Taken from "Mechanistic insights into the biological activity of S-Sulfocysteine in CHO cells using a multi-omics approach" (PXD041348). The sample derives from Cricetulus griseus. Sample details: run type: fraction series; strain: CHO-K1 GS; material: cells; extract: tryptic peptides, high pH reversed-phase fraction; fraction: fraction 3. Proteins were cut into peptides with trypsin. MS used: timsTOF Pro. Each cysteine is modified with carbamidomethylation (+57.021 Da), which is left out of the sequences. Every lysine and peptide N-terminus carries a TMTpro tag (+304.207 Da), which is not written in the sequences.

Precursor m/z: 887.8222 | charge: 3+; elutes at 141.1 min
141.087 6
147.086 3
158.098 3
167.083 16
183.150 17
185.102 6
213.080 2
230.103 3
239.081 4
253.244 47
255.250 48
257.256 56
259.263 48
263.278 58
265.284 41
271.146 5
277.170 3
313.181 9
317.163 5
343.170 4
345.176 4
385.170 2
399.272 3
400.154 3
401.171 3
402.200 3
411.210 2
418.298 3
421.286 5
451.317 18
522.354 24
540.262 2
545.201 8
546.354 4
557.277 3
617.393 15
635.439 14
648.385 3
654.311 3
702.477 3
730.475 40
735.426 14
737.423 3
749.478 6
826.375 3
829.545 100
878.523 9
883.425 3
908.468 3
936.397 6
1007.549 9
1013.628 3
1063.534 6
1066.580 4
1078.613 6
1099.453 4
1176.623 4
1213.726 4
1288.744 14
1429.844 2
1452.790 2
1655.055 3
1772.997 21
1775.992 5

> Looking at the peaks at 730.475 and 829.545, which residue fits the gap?
Gap: 99.070 | Match: valine (V) | Residue mass: 99.068

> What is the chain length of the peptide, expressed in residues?
19 residues long.

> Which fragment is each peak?
385.170 is int(PSAE), 418.298 is b1, 451.317 is y1, 522.354 is y2, 540.262 is int(PIAEE), 545.201 is int(PSAEC), 546.354 is b2, 617.393 is b3, 635.439 is y3, 654.311 is int(PIAEEN), 702.477 is a4, 730.475 is b4, 749.478 is y4, 829.545 is b5, 878.523 is y5, 908.468 is y14-NH3++, 1013.628 is b7, 1078.613 is y7, 1288.744 is y9, 1452.790 is b11-H2O

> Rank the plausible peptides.
1) LQALVPSAECPIAEENLAK (probable)
Likely co-fragmented peptide: LTESPCALVASQYGWSGNMER, charge 3, m/z 887.43; its peaks: 648.385 is b3, 936.397 is y8, 1063.534 is b7, 1099.453 is y9, 1176.623 is b8